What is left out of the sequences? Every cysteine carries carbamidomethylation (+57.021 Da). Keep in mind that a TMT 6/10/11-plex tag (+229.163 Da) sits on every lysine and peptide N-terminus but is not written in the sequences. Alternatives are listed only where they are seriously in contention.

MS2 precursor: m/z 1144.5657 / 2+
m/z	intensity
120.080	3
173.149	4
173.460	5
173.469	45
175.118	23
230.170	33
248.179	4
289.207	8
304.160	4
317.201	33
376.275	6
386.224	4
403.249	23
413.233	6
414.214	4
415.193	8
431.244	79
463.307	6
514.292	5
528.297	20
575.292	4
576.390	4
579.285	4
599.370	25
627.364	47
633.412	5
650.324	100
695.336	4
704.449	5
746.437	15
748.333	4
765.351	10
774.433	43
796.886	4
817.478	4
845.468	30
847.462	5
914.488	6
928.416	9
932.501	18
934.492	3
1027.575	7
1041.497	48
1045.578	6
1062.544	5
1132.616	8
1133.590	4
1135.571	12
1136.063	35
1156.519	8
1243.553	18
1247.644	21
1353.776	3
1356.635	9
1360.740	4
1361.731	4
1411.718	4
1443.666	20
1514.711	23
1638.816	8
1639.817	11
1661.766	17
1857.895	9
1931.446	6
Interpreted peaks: y1 +R (175.12) | y2 +E (304.16) | y4 +FQ (579.29) | y5 +A (650.32) | y6 +D (765.35) | y7 +Y (928.42) | y8 +L (1041.50) | y9 +D (1156.52) | y10 +S (1243.55) | y11 +L (1356.64) | y12 +S (1443.67) | y13 +A (1514.71) | y14 +F (1661.77) | y16 +PV (1857.90) | b1 +S (317.20) | b2 +N (431.24) | b3 +P (528.30) | b4 +V (627.36) | b5 +F (774.43) | b6 +A (845.47) | b7 +S (932.50) | b8 +L (1045.58) | b9 +S (1132.62) | b10 +D (1247.64) | b13 +LYD (1638.82) | y3-NH3 (415.19) | b2-H2O (413.23) | b2-NH3 (414.21) | b7-H2O (914.49) | b8-H2O (1027.58) | a1 (289.21) | a2 (403.25) | a4 (599.37) | a5 (746.44) | a6 (817.48) | precursor-H2O^2+ (1135.57) | precursor-NH3^2+ (1136.06) | immonium F (120.08) | whole tag (230.17) | b13 13C (1639.82)
Call: SNPVFASLSDLYDAFQER, probability 99%
Mods: only the fixed ones
Molecular formula: C100[13C]4H155N24[15N]O33
Monoisotopic mass: 2287.1324 Da
Matched intensity: 85%
Organism: Chaetomium thermophilum

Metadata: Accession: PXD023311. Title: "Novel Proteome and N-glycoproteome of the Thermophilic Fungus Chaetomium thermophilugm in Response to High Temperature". The analysed material came from Thermochaetoides thermophila. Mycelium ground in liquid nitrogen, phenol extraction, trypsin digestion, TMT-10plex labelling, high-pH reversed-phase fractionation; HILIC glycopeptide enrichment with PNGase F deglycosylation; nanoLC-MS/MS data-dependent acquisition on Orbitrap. The proteins were cleaved with trypsin. Fragmentation: HCD; instrument: Q Exactive Plus.